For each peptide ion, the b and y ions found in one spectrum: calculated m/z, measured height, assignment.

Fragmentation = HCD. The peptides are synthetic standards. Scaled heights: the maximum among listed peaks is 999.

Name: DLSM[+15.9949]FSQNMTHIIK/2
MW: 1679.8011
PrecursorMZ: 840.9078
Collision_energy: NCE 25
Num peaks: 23
147.113 220 y(1)
229.118 80 b(2)
260.197 200 y(2)
316.150 60 b(3)
373.281 130 y(3)
463.186 130 b(4)
510.340 120 y(4)
610.254 100 b(5)
611.388 130 y(5)
683.336 280 y(11)++
697.286 50 b(6)
711.313 90 b(12)++
726.852 999 y(12)++
742.428 40 y(6)
783.394 180 y(13)++
856.471 170 y(7)
984.530 160 y(8)
1071.562 450 y(9)
1218.630 390 y(10)
1308.535 70 b(11)
1365.665 50 y(11)
1421.619 190 b(12)
1534.703 140 b(13)

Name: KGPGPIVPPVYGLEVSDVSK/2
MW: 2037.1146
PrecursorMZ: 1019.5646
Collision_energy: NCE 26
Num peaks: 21
147.113 50 y(1)
234.145 230 y(2)
333.213 160 y(3)
340.198 60 b(4)
535.272 200 y(5)
550.335 50 b(6)
581.835 190 b(12)++
634.341 160 y(6)
638.377 60 b(13)++
649.403 999 b(7)
702.898 410 b(14)++
752.432 80 b(15)++
763.383 260 y(7)
853.462 200 b(17)++
902.996 190 b(18)++
927.006 190 y(18)++
955.517 559 y(19)++
1389.726 959 y(13)
1404.789 60 b(14)
1488.794 80 y(14)
1503.857 70 b(15)

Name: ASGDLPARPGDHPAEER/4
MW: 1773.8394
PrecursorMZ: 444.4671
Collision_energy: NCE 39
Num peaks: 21
159.076 230 b(2)
175.119 509 y(1)
301.151 480 y(5)++
304.162 659 y(2)
369.680 20 y(6)++
427.194 80 y(7)++
433.204 200 y(3)
444.209 60 b(5)
444.553 150 y(12)+++
448.221 20 b(14)+++
482.248 20 y(13)+++
504.241 739 y(4)
541.262 50 b(6)
582.281 30 y(10)++
601.294 999 y(5)
617.800 130 y(11)++
666.326 929 y(12)++
722.868 130 y(13)++
738.353 589 y(6)
780.382 20 y(14)++
1007.454 250 y(9)

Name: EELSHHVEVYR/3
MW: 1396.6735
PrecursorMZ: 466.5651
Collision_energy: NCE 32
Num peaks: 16
175.119 220 y(1)
259.092 140 b(2)
333.184 30 y(5)++
338.182 300 y(2)
401.714 789 y(6)++
437.251 450 y(3)
470.243 729 y(7)++
513.759 859 y(8)++
566.293 969 y(4)
570.301 460 y(9)++
634.823 90 y(10)++
665.362 879 y(5)
733.326 20 b(6)
802.421 999 y(6)
939.480 30 y(7)
1026.512 20 y(8)

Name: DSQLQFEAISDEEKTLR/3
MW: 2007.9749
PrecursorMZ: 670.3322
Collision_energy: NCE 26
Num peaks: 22
175.119 20 y(1)
203.066 110 b(2)
331.125 330 b(3)
389.251 30 y(3)
444.209 220 b(4)
445.733 10 y(7)++
489.249 120 y(8)++
517.346 30 y(4)
545.791 100 y(9)++
572.267 60 b(5)
581.309 200 y(10)++
645.830 330 y(11)++
719.365 999 y(12)++
783.394 949 y(13)++
839.936 899 y(14)++
890.458 50 y(7)
903.965 130 y(15)++
977.490 240 y(8)
1090.574 70 y(9)
1161.611 60 y(10)
1290.654 20 y(11)
1437.722 10 y(12)

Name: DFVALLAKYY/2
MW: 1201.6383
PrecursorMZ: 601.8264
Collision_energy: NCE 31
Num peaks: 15
182.081 250 y(1)
263.103 999 b(2)
345.145 230 y(2)
362.171 539 b(3)
433.208 370 b(4)
473.239 250 y(3)
544.277 320 y(4)
546.292 210 b(5)
657.361 180 y(5)
659.376 90 b(6)
730.413 60 b(7)
770.445 260 y(6)
841.482 300 y(7)
940.550 110 y(8)
1021.572 100 b(9)

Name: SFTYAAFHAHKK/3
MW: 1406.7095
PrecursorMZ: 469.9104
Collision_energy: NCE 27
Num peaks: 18
147.113 50 y(1)
235.108 210 b(2)
275.208 40 y(2)
310.685 10 y(5)++
336.155 80 b(3)
384.219 20 y(6)++
412.267 30 y(3)
419.738 50 y(7)++
455.256 220 y(8)++
483.304 50 y(4)
536.788 300 y(9)++
587.312 999 y(10)++
620.363 50 y(5)
631.309 20 b(11)++
660.846 50 y(11)++
767.431 60 y(6)
838.468 70 y(7)
909.505 110 y(8)

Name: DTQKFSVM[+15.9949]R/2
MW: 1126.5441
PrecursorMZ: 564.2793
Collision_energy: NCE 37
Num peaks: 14
175.119 292 y(1)
217.082 268 b(2)
322.154 73 y(2)
345.140 73 b(3)
392.213 97 y(6)++
421.223 73 y(3)
473.235 49 b(4)
506.766 73 y(8)++
508.255 512 y(4)
620.304 122 b(5)
655.323 999 y(5)
707.336 49 b(6)
783.418 414 y(6)
911.477 73 y(7)

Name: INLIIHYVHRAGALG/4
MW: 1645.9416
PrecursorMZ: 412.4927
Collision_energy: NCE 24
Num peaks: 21
189.123 138 y(2)
228.134 643 b(2)
341.218 195 b(3)
434.258 34 b(7)++
436.251 46 y(12)+++
454.302 57 b(4)
463.270 34 b(12)+++
473.945 172 y(13)+++
486.949 999 b(13)+++
511.960 115 y(14)+++
524.644 57 b(14)+++
540.789 241 y(10)++
544.320 69 y(6)
597.331 390 y(11)++
653.873 609 y(12)++
681.379 69 y(7)
694.401 103 b(12)++
710.415 80 y(13)++
729.920 781 b(13)++
780.448 57 y(8)
943.511 80 y(9)

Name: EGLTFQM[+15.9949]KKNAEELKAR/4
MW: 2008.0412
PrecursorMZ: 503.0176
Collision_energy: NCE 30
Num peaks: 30
175.119 50 y(1)
187.071 100 b(2)
187.629 20 y(3)++
244.171 290 y(4)++
246.156 130 y(2)
300.155 20 b(3)
308.692 40 y(5)++
353.537 20 y(9)+++
373.214 20 y(6)++
374.251 170 y(3)
396.235 30 y(10)+++
408.732 30 y(7)++
445.247 120 y(11)+++
465.754 70 y(8)++
487.335 100 y(4)
487.933 230 y(12)+++
529.801 60 y(9)++
536.956 999 y(13)+++
570.638 889 y(14)+++
593.849 50 y(10)++
608.333 100 y(15)+++
616.378 80 y(5)
627.340 90 y(16)+++
667.366 70 y(11)++
731.396 40 y(12)++
745.420 30 y(6)
804.930 20 y(13)++
816.457 20 y(7)
855.454 10 y(14)++
930.500 20 y(8)